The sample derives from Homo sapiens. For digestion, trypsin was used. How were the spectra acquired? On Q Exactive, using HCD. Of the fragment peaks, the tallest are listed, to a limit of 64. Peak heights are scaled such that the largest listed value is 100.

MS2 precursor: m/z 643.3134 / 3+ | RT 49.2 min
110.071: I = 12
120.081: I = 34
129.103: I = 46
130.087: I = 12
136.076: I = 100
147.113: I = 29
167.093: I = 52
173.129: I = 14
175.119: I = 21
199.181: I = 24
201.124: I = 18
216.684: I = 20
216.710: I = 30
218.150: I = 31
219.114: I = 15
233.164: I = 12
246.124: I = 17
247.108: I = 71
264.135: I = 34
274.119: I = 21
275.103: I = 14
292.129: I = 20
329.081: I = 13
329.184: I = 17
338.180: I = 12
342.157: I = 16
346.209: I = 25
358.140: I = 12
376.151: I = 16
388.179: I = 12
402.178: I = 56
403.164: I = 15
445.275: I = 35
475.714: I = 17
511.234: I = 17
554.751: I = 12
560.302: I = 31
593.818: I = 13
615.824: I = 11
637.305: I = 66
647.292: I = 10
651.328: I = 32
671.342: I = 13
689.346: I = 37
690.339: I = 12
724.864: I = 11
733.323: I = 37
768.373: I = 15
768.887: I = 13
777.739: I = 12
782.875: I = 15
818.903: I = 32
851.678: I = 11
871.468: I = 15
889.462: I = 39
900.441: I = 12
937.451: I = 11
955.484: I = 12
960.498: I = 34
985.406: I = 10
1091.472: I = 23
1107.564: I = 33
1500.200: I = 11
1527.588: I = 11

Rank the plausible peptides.
QYTSFH[Carbamidomethyl]FASLEDVQAK
How sure: 90%
Other possibilities: n/a

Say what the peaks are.
110.071 is Imm-H; 120.081 is Imm-F; 129.103 is y1-H2O; 130.087 is y1-NH3; 136.076 is Imm-Y; 147.113 is y1; 201.124 is y2-NH3; 218.150 is y2; 219.114 is FA internal; 264.135 is a2; 274.119 is b2-H2O; 275.103 is b2-NH3; 292.129 is b2; 329.184 is y3-NH3; 342.157 is FH[Carbamidomethyl] internal; 346.209 is y3; 376.151 is b3-NH3; 402.178 is b6-H2O^2+; 445.275 is y4; 475.714 is b7-H2O^2+; 511.234 is b8-H2O^2+; 554.751 is b9-H2O^2+; 560.302 is y5; 637.305 is precursor-H2O^3+; 651.328 is y11^2+; 671.342 is y6-H2O; 689.346 is y6; 724.864 is y12^2+; 733.323 is b12-H2O^2+; 768.373 is y13^2+; 818.903 is y14^2+; 889.462 is y8; 900.441 is y15^2+; 960.498 is y9; 1107.564 is y10